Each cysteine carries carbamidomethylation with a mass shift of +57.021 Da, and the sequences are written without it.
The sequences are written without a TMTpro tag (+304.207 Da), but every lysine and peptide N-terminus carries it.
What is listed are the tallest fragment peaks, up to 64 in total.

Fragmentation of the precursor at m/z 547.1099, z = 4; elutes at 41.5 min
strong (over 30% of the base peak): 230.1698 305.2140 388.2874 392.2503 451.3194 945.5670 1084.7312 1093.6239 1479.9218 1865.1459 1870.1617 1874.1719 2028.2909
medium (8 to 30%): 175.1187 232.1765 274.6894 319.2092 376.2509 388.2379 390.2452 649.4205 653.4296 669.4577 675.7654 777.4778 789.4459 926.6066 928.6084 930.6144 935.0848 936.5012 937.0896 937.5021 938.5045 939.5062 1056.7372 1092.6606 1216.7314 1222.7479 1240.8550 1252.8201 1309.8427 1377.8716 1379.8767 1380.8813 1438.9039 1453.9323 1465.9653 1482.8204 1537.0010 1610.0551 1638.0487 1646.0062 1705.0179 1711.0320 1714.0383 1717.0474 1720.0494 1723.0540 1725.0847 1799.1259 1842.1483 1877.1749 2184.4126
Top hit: AKKPAGATPK [confident, 99%]
Molecular formula: C75[13C]28H177N17[15N]8O24; Intensity explained: 22%; Backbone bonds with an ion: 9 of 9; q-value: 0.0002; Order taken from the database: none
Marked peaks: 274.6894 y2++, 305.2140 whole tag, 376.2509 b1, 451.3194 y1, 649.4205 y3, 669.4577 b4++, 777.4778 y5, 945.5670 y7, 1240.8550 b3, 1377.8716 y8, 1465.9653 b6, 1537.0010 b7, 1610.0551 a8, 1638.0487 b8

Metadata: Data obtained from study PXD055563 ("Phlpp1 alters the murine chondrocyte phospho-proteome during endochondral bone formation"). Source species: Mus musculus. Experimental condition: material: chondrocytes; extract: total protein (unenriched); fraction: 01. The enzyme used for digestion was trypsin. Source instrument: Orbitrap Fusion Lumos.